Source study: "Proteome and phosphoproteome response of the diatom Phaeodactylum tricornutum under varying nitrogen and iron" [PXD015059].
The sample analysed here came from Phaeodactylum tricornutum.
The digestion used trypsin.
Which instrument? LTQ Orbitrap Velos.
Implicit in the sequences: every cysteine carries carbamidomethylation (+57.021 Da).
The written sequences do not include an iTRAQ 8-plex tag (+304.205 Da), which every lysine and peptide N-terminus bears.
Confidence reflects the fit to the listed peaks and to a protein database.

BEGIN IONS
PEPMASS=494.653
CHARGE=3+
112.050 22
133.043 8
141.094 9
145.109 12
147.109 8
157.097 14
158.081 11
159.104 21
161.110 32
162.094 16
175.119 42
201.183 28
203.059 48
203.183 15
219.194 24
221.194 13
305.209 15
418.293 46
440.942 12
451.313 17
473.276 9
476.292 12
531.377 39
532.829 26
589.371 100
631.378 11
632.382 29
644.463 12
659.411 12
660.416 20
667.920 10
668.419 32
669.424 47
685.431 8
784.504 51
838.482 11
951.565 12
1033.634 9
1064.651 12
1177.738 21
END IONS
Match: LLIACKR - 95%
Modifications: only the fixed ones; Formula: C52[13C]14H120N18[15N]2O15S; Calculated monoisotopic mass: 1480.9373 Da; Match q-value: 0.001; Taxon: Phaeodactylum tricornutum; Precursor neutral mass: 1480.937 Da; Order not fixed by the main ion series: A4-K6
Fragment matches: imm C(cam) 133.043, y1 175.119, cleaved tag 305.209, b1 418.293, y5^2 476.292, b2 531.377, y6^2 532.829, b3 644.463, y4 838.482, y5 951.565, y6 1064.651